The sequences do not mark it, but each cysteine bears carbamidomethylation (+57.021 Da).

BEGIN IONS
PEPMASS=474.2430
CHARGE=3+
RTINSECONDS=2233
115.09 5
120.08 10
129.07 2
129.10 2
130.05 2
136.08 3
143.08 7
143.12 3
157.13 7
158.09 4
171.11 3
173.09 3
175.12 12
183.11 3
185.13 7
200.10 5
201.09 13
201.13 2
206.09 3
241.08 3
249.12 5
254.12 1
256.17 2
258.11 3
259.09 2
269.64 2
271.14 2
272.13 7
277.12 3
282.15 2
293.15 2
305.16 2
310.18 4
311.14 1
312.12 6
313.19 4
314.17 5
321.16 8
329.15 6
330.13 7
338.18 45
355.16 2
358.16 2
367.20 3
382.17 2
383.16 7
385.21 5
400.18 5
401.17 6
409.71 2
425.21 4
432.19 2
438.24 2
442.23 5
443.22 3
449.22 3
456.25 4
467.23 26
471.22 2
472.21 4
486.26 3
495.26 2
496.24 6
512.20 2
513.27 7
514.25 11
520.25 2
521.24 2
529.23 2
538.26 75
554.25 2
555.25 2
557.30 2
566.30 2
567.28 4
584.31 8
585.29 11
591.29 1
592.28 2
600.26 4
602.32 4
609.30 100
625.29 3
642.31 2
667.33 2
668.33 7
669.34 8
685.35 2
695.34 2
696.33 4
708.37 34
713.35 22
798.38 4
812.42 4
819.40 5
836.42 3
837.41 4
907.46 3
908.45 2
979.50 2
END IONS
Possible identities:
1. LAQEAAQ(deam)VAAEYR (confidence 95%)
Modified residues: deamidation on Q7
Molecular formula: C61H97N17O22
Order not shown by the fragments: L1-A2
Labelled peaks:
int. AA-CO 115.09
imm. Y 136.08
int. AA 143.08
int. VA-CO 143.12
a2 157.13
y1-NH3 158.09
int. VA 171.11
int. EA-CO 173.09
y1 175.12
b2 185.13
int. AQ 200.10
int. EA 201.09
int. EAA-H2O 254.12
int. QE 258.11
y4 2+ 269.64
int. EAA 272.13
y5 2+ 305.16
int. AQE-H2O 311.14
b3 313.19
y2-NH3 321.16
int. AQE 329.15
y2 338.18
int. AQEA 400.18
int. EAAQ(deam) 401.17
b4-NH3 425.21
b4 442.23
y3-H2O 449.22
y3 467.23
b5-H2O 495.26
b5-NH3 496.24
b5 513.27
y4-H2O 520.25
y4-NH3 521.24
y4 538.26
b6-H2O 566.30
b6-NH3 567.28
b6 584.31
y5-H2O 591.29
y5-NH3 592.28
y5 609.30
a7 685.35
b7-H2O 695.34
b7-NH3 696.33
y6 708.37
b7 713.35
b8 812.42
y7-H2O 819.40
y7 837.41
y8 908.45
y9 979.50

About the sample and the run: The material is from Homo sapiens. Enzymatic digestion was performed using trypsin. Fragmentation method: HCD.